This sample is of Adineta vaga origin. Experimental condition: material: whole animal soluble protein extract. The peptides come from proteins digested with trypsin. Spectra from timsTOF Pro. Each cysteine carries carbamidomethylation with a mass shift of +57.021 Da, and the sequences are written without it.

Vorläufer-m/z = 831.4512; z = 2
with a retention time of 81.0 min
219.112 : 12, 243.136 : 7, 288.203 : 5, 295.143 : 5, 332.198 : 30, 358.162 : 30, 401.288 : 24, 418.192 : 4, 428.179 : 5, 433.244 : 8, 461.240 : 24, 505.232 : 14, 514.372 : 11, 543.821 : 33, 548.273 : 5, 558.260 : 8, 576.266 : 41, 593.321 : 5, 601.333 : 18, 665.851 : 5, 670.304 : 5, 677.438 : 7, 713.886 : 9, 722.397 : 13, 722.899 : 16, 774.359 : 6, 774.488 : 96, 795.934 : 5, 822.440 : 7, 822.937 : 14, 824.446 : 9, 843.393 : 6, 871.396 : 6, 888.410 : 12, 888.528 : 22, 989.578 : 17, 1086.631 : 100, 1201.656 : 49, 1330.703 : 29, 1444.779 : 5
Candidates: unknown